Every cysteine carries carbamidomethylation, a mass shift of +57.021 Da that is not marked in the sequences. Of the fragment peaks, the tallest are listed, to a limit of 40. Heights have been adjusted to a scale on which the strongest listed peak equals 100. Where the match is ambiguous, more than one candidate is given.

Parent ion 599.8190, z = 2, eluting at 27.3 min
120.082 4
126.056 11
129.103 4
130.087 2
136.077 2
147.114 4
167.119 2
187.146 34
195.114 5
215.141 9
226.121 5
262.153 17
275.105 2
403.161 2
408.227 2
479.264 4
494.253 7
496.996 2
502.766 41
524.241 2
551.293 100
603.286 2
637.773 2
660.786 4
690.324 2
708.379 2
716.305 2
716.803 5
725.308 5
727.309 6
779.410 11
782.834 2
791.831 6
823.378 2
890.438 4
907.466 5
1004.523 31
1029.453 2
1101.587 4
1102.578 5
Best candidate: PPPQATQAGGFK
Confidence in the match: 0.99
Mods: none; Chemical formula: C54H83N15O16; Calculated monoisotopic mass: 1197.6142 Da; Error: +7.7 ppm; Protein match: Apoptosis facilitator Bcl-2-like protein 14 (BCL2L14, Q9BZR8)
Interpreted peaks: {"551.293": "y11++", "502.766": "y10++", "1004.523": "y10+", "779.410": "y8+", "494.253": "y10-NH3++", "907.466": "y9+", "226.121": "PQ internal", "195.114": "b2+", "479.264": "y5+", "120.082": "F immonium", "147.114": "y1+", "1101.587": "y11+", "129.103": "y1-H2O+", "890.438": "y9-NH3+", "708.379": "y7+", "408.227": "y4+", "167.119": "a2+", "130.087": "y1-NH3+"}

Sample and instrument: Organism of origin: Homo sapiens. Frag. method: HCD.